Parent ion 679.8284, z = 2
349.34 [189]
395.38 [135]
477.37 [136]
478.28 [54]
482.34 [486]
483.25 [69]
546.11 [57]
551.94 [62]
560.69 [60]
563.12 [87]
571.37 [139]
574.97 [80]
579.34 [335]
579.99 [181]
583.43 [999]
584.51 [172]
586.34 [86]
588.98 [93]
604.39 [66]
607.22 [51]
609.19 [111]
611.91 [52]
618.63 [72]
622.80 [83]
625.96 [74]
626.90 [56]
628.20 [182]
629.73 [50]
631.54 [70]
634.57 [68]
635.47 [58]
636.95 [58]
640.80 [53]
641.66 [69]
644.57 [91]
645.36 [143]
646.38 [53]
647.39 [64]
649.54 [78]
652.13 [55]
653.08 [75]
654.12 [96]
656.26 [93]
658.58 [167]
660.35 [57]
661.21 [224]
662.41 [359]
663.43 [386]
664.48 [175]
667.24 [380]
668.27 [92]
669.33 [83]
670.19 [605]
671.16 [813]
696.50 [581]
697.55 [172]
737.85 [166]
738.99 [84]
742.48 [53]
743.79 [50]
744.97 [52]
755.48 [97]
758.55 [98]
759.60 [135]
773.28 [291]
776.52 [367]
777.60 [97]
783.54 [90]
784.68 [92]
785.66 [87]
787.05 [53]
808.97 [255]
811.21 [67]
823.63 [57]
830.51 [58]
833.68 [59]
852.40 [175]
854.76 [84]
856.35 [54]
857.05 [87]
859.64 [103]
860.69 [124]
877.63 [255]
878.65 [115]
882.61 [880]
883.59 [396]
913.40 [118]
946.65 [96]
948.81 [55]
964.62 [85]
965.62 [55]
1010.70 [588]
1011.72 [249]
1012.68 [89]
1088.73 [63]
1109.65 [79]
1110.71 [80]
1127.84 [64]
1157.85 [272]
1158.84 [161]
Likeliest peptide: NSFQWITSYGR [very high]
Modified residues: none; Elemental formula: C62H87N17O18; Calculated mass: 1357.6415 Da; Precursor mass error: +0.6 ppm; Intensity explained: 55%; Order taken from the database: N1-S2, Y9-R11
Explained peaks:
b_3	349.34
y_3	395.38
b_4	477.37
b_4 13C	478.28
y_4	482.34
y_4 13C	483.25
y_9^2	579.34
y_5	583.43
y_5 13C	584.51
b_5-18	645.36
b_5	663.43
b_5 13C	664.48
p-18^2	671.16
y_6	696.50
y_6 13C	697.55
b_6-18	758.55
b_6	776.52
b_6 13C	777.60
b_7-18	859.64
b_7	877.63
b_7 13C	878.65
y_7	882.61
y_7 13C	883.59
b_8-18	946.65
b_8	964.62
b_8 13C	965.62
y_8	1010.70
y_8 13C	1011.72
b_9-18	1109.65
b_9-17	1110.71
y_9	1157.85
y_9 13C	1158.84

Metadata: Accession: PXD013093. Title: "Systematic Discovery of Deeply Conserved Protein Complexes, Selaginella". The sample under study is from Selaginella moellendorffii. Recorded for this sample: run type: fraction series; material: green tissue; extract: native protein extract, size exclusion chromatography; fraction: SEC fraction 30. Enzymatic digestion was performed using trypsin. Analysis was carried out on Orbitrap Fusion Lumos. Low-resolution MS/MS; allow 0.5 m/z on fragment masses.